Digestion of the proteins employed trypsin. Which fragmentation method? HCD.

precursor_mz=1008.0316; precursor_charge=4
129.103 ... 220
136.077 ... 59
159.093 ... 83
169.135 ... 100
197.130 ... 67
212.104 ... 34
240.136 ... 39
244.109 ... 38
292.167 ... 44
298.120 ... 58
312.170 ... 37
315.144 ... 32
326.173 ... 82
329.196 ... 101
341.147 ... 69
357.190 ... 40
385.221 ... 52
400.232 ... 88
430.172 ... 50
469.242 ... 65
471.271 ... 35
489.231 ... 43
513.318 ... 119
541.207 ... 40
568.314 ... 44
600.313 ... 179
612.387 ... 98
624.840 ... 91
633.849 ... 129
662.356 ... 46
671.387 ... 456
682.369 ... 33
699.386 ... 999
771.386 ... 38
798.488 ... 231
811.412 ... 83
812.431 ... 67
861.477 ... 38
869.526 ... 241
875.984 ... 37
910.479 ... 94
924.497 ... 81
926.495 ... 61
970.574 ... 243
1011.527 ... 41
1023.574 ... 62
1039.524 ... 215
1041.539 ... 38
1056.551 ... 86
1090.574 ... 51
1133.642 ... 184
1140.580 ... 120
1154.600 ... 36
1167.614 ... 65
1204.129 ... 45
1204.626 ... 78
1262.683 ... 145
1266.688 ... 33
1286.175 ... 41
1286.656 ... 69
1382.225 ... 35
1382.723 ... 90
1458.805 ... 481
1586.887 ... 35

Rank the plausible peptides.
VERSQVPNEKVGWLVEWQDYKPVEYTAVSVLAGPR
Confidence: 99%

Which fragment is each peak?
ion	m/z
b6	699.39
y14	1458.81
a6	671.39
y10	970.57
y9	869.53
y8	798.49
b9	1039.52
y11	1133.64
b5	600.31
y12	1262.68
b11(2+)	633.85
b19(2+)	1140.58
y5	513.32
y3	329.20
int. VP-CO	169.14
y6	612.39
b8	910.48
b11-H2O(2+)	624.84
y24(2+) iso1	1382.72
y4	400.23
imm(W)	159.09
int. PVE	326.17
y17-NH3(2+)	924.50
y21(2+) iso1	1204.63
int. PNE	341.15
int. VP	197.13
b10	1167.61
int. PNEK	469.24
imm(Y)	136.08
b3	385.22
int. WQD	430.17
b12(2+)	662.36
y21(2+)	1204.13
int. PNEKV	568.31
int. YK	292.17
a9	1011.53
b21(2+)	1286.18
int. GW	244.11
b15(2+)	861.48
y3-NH3	312.17
y20(2+)	1154.60
y24(2+)	1382.23
y15	1586.89
int. RSQV	471.27
int. PN	212.10
b11	1266.69

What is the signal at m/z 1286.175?
What appears at m/z 1286.175 is b21(2+), namely the first 21 residues (VERSQVPNEKVGWLVEWQDYK), charge 2+.

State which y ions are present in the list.
y3, y4, y5, y6, y8, y9, y10, y11, y12, y14, y15, y20, y21 and y24.